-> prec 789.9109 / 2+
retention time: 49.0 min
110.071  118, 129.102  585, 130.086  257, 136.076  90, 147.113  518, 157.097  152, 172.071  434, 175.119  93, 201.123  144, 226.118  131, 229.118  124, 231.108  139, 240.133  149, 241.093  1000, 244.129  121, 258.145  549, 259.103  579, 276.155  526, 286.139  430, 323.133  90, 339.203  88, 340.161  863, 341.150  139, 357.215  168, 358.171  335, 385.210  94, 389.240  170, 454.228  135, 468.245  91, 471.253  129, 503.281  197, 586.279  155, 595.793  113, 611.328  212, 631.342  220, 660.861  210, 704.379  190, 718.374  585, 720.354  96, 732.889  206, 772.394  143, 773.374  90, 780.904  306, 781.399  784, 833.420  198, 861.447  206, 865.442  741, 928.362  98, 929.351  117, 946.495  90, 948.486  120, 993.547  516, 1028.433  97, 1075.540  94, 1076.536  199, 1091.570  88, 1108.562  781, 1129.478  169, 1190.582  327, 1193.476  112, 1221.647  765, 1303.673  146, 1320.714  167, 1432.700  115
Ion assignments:
147.113	y1
276.155	y2
389.240	y3
503.281	y4
631.342	y6
718.374	y7
865.442	y8
993.547	y9
1108.562	y10
1221.647	y11
611.328	y11 2+
1320.714	y12
660.861	y12 2+
704.379	y13 2+
732.889	y14 2+
172.071	b2
259.103	b3
358.171	b4
471.253	b5
586.279	b6
861.447	b8
948.486	b9
1076.536	b11
1190.582	b12
595.793	b12 2+
1303.673	b13
1432.700	b14
129.102	y1-H2O
130.086	y1-NH3
258.145	y2-H2O
241.093	b3-H2O
340.161	b4-H2O
341.150	b4-NH3
454.228	b5-NH3
231.108	a3
780.904	precursor-H2O 2+
781.399	precursor-NH3 2+
201.123	internal-LD-CO
229.118	internal-LD
244.129	internal-DK
357.215	internal-LDK
Top candidate: NGSVLDKFSGANIEK
Confidence: secure
Modifications: none
Chemical formula: C68H111N19O24
Calculated monoisotopic mass: 1577.8049 Da
Precursor error: +1.5 ppm
Explained intensity: 83%
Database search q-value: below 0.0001
Residues the ladder does not order: G10-A11

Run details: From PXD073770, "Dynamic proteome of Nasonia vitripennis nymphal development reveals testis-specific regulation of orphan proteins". The sample was prepared from Nasonia vitripennis. The peptides come from proteins digested with trypsin. Acquired on Q Exactive HF.